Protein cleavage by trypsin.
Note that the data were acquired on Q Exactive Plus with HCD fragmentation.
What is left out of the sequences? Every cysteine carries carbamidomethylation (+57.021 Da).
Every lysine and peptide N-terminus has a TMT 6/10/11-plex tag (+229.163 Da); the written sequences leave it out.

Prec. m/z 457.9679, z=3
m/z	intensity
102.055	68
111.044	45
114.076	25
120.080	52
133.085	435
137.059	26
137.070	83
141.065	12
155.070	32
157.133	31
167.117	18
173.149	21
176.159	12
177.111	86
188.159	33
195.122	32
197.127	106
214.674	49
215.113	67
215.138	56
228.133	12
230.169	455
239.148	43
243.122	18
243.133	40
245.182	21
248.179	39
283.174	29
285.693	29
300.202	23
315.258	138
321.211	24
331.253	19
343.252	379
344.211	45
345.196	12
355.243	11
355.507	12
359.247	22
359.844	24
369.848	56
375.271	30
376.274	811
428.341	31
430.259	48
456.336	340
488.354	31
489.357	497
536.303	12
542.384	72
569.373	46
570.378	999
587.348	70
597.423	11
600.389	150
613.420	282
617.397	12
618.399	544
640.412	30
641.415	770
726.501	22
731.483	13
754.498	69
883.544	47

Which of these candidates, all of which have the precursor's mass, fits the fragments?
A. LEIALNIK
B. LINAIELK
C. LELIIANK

Candidate B.

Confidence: 0.99
Interpreted peaks: imm(E) 102.055 | internal IE-CO 215.138 | internal IN 228.133 | intact tag 230.169 | internal IE 243.133 | y2++ 245.182 | a1 315.258 | b1 343.252 | y1-NH3 359.247 | y1 376.274 | a2 428.341 | b2 456.336 | y2 489.357 | a3 542.384 | b3 570.378 | y3-H2O 600.389 | a4 613.420 | y3 618.399 | b4 641.415 | a5 726.501 | y4 731.483 | b5 754.498 | b6 883.544